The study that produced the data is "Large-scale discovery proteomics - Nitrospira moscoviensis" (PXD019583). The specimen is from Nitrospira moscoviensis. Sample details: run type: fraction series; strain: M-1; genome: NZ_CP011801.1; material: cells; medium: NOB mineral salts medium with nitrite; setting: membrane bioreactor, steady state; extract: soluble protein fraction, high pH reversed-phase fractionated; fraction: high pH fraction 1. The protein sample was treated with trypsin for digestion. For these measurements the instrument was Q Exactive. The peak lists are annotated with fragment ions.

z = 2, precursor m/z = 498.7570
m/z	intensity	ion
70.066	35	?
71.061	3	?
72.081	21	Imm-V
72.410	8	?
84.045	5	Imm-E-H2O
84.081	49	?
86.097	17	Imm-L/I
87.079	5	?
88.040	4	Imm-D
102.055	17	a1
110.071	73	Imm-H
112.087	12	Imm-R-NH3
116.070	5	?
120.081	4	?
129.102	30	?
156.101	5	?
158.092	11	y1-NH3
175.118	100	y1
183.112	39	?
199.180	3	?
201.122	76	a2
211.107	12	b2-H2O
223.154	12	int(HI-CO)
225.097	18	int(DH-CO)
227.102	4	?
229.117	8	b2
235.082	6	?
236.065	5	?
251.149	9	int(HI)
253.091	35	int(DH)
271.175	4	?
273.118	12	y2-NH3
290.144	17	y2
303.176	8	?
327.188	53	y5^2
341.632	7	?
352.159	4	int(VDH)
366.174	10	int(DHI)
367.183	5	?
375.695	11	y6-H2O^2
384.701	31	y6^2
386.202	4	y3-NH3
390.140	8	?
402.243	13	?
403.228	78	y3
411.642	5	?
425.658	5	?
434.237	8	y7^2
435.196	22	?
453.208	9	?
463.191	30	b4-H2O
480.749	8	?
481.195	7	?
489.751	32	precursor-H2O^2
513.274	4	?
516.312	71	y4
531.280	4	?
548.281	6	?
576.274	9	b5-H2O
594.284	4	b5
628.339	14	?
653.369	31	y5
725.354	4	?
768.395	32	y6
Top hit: EVDHIIDR, probability 0.99
Modifications: none; Molecular formula: C42H69N13O15; Theoretical neutral mass: 995.5036 Da; Precursor error: -4.2 ppm; Bonds covered: 7 of 7; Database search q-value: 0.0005; From protein: Phospho-2-dehydro-3-deoxyheptonate aldolase (aroF, A0A0K2G860); Location: 13-20; Protein's organism: Nitrospira moscoviensis; Neutral mass: 995.499 Da